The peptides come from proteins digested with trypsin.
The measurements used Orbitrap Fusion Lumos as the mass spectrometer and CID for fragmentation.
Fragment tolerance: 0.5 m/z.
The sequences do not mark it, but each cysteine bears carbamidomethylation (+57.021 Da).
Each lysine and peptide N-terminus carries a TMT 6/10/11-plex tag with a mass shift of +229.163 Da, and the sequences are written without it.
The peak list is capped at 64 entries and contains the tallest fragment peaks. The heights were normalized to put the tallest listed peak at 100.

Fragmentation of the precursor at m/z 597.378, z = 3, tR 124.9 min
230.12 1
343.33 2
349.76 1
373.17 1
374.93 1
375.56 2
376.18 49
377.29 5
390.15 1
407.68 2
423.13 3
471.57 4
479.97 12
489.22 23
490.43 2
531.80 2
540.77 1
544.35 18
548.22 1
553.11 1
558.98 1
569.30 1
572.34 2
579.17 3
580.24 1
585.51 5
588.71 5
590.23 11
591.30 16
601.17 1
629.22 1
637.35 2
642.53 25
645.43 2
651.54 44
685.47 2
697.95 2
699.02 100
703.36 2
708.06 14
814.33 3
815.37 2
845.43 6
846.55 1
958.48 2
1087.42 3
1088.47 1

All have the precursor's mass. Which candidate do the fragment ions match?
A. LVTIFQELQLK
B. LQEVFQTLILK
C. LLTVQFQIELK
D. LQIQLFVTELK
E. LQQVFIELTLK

Candidate E, LQQVFIELTLK.

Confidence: very high
Assignments:
* 376.18 = y1
* 489.22 = y2
* 590.23 = y3
* 845.43 = b5
* 423.13 = b5²⁺
* 958.48 = b6
* 479.97 = b6²⁺
* 1087.42 = b7
* 544.35 = b7²⁺
* 651.54 = b9²⁺
* 708.06 = b10²⁺
* 685.47 = y4-H2O
* 814.33 = y5-H2O
* 407.68 = y5-H2O²⁺
* 642.53 = b9-H2O²⁺
* 699.02 = b10-H2O²⁺
* 591.30 = precursor-H2O³⁺
* 377.29 = y1 13C
* 815.37 = y5-H2O 13C
* 846.55 = b5 13C
* 1088.47 = b7 13C